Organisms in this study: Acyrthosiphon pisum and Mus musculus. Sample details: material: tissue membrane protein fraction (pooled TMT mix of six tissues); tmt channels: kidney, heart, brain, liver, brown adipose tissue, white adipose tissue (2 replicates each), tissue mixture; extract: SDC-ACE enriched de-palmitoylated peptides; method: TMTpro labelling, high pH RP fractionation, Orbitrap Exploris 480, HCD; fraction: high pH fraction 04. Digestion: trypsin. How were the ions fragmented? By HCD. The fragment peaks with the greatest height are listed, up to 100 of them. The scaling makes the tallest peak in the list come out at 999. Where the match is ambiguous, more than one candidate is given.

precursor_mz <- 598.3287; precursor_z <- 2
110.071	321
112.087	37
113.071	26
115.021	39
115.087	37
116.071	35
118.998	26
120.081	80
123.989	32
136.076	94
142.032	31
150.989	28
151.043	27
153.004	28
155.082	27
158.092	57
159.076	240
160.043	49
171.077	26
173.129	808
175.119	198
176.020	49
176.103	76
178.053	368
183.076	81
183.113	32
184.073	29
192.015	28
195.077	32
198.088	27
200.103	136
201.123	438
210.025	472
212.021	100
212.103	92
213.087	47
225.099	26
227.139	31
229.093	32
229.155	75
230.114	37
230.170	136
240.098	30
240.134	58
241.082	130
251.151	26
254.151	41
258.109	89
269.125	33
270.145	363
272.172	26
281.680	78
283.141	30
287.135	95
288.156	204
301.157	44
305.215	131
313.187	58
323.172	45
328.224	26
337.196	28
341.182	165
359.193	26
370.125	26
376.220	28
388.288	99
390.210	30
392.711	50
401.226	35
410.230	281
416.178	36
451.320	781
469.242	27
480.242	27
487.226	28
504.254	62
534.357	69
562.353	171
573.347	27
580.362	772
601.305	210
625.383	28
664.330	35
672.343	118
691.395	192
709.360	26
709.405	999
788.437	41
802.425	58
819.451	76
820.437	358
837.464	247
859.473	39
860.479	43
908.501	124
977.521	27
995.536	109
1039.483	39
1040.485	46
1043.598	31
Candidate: SLSAQEEK(+304.21)
Est. probability: 99%
Modified residues: a TMTpro tag on K8
Error: +1.0 ppm
Protein: Spectrin alpha chain, non-erythrocytic 1 (Sptan1, P16546)
Residues the ladder does not order: S1-L2
Peaks accounted for: y_1 (451.320); y_2 (580.362); y_3 (709.405); y_4 (837.464); y_5 (908.501); y_6 (995.536); b_2 (201.123); b_3 (288.156); b_4 (359.193); y_2-H2O (562.353); y_3-H2O (691.395); y_4-H2O (819.451); y_4-NH3 (820.437); y_4-H2O 2+ (410.230); y_6-H2O (977.521); b_2-H2O (183.113); b_3-H2O (270.145); b_4-H2O (341.182); b_5-H2O (469.242); a_2 (173.129); internal SA (159.076); internal AQ (200.103); internal QE-CO (230.114); internal QE-H2O (240.098); internal QE (258.109); internal SAQ-H2O (269.125); internal SAQ (287.135); internal SAQE (416.178); tag ion (305.215)